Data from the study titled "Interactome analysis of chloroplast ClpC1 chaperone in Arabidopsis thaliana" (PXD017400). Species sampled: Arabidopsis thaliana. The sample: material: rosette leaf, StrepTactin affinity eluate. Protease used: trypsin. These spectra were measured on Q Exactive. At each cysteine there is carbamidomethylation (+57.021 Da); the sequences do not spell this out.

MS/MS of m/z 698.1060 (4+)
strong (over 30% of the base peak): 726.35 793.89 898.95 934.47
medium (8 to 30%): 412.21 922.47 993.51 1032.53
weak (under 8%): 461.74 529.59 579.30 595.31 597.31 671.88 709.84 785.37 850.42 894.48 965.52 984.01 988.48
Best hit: NRPAASEPVAPLPANDRVGYGGPPSGSR
Est. probability: 90%
Theoretical neutral mass: 2788.4005 Da; Share of listed intensity explained: 99%; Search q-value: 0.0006; Observed mass: 2788.395 Da; Order not shown by the fragments: N1-S6, P13-A14, N15-D16, R17-R28
Ions assigned:
ion	m/z
b8^2	412.21
b9^2	461.74
y16^3	529.59
b6-H2O	579.30
y12^2	595.31
b6	597.31
y14^2	709.84
b7	726.35
y16-NH3^2	785.37
y16^2	793.89
y17^2	850.42
a9	894.48
y18^2	898.95
b9	922.47
y19^2	934.47
a10	965.52
y20^2	984.01
b10	993.51
y21^2	1032.53